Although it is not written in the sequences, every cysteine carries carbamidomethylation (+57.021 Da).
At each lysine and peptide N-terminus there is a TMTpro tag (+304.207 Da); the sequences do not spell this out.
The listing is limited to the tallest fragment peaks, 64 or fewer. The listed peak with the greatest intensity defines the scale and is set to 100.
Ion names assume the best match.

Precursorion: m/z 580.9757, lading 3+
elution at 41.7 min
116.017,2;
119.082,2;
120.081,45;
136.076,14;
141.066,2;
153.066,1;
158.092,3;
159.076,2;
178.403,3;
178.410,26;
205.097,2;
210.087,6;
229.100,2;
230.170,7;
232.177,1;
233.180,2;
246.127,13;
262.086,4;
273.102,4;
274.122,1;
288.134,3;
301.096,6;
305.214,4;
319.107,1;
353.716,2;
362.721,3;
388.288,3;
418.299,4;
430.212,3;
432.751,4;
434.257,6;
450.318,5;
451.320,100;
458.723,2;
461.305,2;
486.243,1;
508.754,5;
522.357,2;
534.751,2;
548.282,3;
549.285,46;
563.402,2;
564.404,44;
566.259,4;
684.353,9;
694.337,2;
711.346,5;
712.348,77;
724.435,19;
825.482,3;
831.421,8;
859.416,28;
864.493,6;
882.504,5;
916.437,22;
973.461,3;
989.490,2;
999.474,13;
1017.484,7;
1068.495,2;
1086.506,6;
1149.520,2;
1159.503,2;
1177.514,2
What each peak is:
451.320 y1
564.404 y2
724.435 y3
362.721 y3²⁺
825.482 y4
882.504 y5
434.257 b1
549.285 b2
712.348 b3
859.416 b4
916.437 b5
1017.484 b6
1177.514 b7
864.493 y5-H2O
432.751 y5-H2O²⁺
694.337 b3-H2O
999.474 b6-H2O
1159.503 b7-H2O
684.353 a3
831.421 a4
989.490 a6
1149.520 a7
141.066 GT-H2O internal
159.076 GT internal
205.097 FG internal
246.127 CI-CO internal
262.086 TC internal
274.122 CI internal
301.096 GTC-H2O internal
319.107 GTC internal
120.081 immonium F
136.076 immonium Y
305.214 whole tag
Likeliest peptide: EDYFGTCIK 0.99
Modifications: only the fixed ones; Chemical formula: C66[13C]14H123N13[15N]4O23S; Explained intensity: 81%; Bonds covered: 8 of 8; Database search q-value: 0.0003; From protein: LIM domain-containing protein ajuba (AJUBA, Q96IF1); Taxon: Homo sapiens

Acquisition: In terms of species, the sample is from Homo sapiens. The sample: strain: HCT116; material: cell lysate; extract: soluble fraction after 48-58 °C heat gradient; multiplexed treatments: water control, O-acetyl-ADP-ribose, ADP-ribose, nicotinamide, NAD, AMP (1 mM each). Digestion was done with trypsin. Instrument: Orbitrap Fusion Lumos; fragmentation: HCD.